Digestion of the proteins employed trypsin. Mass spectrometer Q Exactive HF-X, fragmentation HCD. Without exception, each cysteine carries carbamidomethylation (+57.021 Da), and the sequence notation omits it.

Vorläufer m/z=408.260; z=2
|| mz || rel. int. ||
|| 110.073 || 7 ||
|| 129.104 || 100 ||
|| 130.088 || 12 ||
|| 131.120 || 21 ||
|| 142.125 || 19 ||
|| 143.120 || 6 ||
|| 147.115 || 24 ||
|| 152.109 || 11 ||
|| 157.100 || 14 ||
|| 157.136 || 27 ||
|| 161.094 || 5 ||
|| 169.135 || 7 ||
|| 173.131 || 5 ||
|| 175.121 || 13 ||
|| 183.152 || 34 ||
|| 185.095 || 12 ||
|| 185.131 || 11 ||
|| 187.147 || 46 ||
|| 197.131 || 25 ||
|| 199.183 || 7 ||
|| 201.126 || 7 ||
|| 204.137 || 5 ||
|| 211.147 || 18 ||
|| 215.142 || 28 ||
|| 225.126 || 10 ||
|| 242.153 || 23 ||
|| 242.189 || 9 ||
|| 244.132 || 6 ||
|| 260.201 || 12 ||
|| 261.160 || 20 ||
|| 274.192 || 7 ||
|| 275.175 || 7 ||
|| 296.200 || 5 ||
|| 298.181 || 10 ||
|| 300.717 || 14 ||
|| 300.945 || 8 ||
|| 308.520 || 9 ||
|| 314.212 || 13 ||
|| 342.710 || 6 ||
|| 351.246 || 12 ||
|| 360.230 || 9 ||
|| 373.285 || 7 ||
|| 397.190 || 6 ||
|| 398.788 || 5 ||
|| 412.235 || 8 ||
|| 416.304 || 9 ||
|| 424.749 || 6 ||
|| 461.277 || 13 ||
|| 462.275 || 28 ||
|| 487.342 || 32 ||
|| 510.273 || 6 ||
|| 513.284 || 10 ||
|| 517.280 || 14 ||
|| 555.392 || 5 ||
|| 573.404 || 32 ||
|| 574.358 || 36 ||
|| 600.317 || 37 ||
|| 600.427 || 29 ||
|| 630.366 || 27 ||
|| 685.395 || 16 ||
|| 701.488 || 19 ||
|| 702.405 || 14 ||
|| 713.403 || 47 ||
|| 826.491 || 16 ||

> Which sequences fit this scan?
IQLTVNK, 0.98

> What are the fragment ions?
mz,ion
129.10,y1-H2O
130.09,y1-NH3
147.12,y1
225.13,b2-NH3
242.15,b2
244.13,y2-NH3
261.16,y2
342.71,y6-H2O++
360.23,y3
461.28,y4
574.36,y5
685.40,y6-NH3
Another precursor seems to contribute: LTSPIISTHAGK, charge 3, m/z 408.91; its peaks: y2 204.14, b2 215.14, y3 275.18, y4 412.24, y5 513.28, y6 600.32, y7 713.40, y8 826.49